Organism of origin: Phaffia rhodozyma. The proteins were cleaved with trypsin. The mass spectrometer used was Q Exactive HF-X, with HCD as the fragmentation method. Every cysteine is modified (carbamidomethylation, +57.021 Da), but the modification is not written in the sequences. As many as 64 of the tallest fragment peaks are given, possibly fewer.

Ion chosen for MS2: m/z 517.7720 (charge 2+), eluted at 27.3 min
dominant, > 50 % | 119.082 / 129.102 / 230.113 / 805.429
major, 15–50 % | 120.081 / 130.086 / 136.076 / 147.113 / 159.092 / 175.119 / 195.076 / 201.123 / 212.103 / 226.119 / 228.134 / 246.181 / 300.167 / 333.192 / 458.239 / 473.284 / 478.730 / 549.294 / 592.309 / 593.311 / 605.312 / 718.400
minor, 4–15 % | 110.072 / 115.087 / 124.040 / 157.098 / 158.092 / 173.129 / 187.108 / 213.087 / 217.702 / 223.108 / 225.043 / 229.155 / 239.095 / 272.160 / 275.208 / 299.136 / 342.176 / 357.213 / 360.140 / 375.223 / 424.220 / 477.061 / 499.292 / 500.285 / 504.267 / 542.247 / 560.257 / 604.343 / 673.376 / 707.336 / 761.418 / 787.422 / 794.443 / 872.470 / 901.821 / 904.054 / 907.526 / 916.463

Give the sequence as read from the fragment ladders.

The precursor at m/z 517.7720 with charge 2+ has a neutral mass of 1033.529 Da.

With water plus a proton (19.018) as the starting point, the y ladder from the C-terminus reads:
y1 147.113: +128.095 = K
y2 246.181: +99.068 = V
y3 375.223: +129.042 = E
y4 504.267: +129.044 = E
y5 605.312: +101.045 = T
y6 718.400: +113.088 = L/I
y7 805.429: +87.029 = S
What remains between the final y ion and the whole peptide (MH+)? 229.11 = perhaps Q + T (order unknown)

That gives (229.11 Da)SLTEEVK; these steps do not settle the rest. I and L are not distinguished.

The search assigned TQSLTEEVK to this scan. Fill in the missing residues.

The gap of 229.11 is TQ, calculated 229.106.
Calculated mass 1033.529 Da; observed 1033.529 Da.

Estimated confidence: 0.99
Explained peaks: [(129.102, "y1-H2O"), (130.086, "y1-NH3"), (147.113, "y1"), (212.103, "b2-H2O"), (213.087, "b2-NH3"), (229.155, "y2-NH3"), (230.113, "b2"), (246.181, "y2"), (299.136, "b3-H2O"), (357.213, "y3-H2O"), (360.140, "internal-TEE"), (375.223, "y3"), (458.239, "y8-H2O^2"), (504.267, "y4"), (605.312, "y5"), (718.400, "y6"), (787.422, "y7-H2O"), (805.429, "y7"), (916.463, "y8-NH3")]